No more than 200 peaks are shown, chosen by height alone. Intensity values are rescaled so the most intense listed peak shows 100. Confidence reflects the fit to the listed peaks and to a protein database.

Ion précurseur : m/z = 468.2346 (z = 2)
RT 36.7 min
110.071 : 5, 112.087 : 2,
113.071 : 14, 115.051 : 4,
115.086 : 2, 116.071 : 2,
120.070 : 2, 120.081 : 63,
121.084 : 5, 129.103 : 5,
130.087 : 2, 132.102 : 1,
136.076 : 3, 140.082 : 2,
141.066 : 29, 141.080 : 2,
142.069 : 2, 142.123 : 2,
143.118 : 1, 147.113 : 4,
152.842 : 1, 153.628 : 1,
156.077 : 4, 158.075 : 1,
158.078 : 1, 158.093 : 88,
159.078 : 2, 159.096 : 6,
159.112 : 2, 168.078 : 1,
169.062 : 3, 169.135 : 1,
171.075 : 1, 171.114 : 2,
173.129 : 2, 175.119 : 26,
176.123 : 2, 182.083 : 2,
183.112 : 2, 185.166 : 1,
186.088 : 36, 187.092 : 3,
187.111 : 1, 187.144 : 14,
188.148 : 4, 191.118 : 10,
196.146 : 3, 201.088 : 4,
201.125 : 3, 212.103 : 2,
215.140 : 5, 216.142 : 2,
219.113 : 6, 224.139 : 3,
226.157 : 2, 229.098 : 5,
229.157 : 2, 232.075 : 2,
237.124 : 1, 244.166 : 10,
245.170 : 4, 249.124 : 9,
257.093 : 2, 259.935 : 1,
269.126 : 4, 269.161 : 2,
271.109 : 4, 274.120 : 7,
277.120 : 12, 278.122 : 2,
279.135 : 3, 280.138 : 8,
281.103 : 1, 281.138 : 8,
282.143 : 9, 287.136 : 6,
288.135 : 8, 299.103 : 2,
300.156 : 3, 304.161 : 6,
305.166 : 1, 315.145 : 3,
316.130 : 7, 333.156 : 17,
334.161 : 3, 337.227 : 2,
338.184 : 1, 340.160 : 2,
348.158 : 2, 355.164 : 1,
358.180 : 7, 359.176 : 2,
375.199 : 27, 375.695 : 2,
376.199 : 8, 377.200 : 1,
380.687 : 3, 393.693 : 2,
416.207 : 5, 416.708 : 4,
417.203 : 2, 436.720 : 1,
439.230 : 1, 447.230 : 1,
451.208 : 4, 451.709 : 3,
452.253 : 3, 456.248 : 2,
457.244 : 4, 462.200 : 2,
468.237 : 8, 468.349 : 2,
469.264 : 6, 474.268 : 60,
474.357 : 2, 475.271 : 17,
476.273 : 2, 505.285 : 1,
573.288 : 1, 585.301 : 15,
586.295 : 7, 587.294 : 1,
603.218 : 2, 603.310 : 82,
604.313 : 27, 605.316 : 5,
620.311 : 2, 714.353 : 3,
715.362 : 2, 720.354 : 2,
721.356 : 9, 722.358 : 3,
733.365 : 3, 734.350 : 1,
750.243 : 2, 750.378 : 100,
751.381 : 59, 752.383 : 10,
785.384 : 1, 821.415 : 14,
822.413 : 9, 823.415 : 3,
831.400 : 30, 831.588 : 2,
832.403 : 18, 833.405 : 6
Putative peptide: NAFEVAER
How sure: 99%
Other contenders: n/a
PTMs: none; Precursor error: +4.1 ppm; Intensity explained: 68%; Bond coverage: 7 of 7; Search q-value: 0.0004; Protein: Alpha-actinin-4 isoform X2 (actn4, A0A8M9QL95); Neutral mass: 934.455 Da; Cleavage: one end was not made by the enzyme; Order taken from the database: none
Fragment assignments: 750.378: y6; 158.093: a2; 603.310: y5; 120.081: F immonium; 474.268: y4; 751.381: y6 isotope; 186.088: b2; 604.313: y5 isotope; 375.199: y3; 175.119: y1; 333.156: b3; 475.271: y4 isotope; 585.301: y5-H2O; 821.415: y7; 277.120: int(FE); 191.118: int(AF-CO); 752.383: y6 2nd isotope; 249.124: int(FE-CO); 822.413: y7 isotope; 282.143: int(EVA-H2O); 376.199: y3 isotope; 316.130: b3-NH3; 159.096: a2 isotope; 304.161: y2; 219.113: int(AF); 287.136: y2-NH3; 121.084: F immonium isotope; 605.316: y5 2nd isotope; 457.244: y4-NH3; 201.088: int(AE); 169.062: b2-NH3; 334.161: b3 isotope; 187.092: b2 isotope; 823.415: y7 2nd isotope; 315.145: b3-H2O; 300.156: int(EVA); 462.200: b4; 278.122: int(FE) isotope; 375.695: y6++; 176.123: y1 isotope; 348.158: int(AFE); 171.114: int(VA); 476.273: y4 2nd isotope; 112.087: R-NH3 immonium; 168.078: b2-H2O; 305.166: y2 isotope; 377.200: y3 2nd isotope; 143.118: int(VA-CO)

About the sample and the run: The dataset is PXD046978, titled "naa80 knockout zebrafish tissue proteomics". The sample comes from Danio rerio. The sample: material: gut; genotype: wild type. Peptides were produced with trypsin as the protease. Setup: Orbitrap Exploris 480, HCD.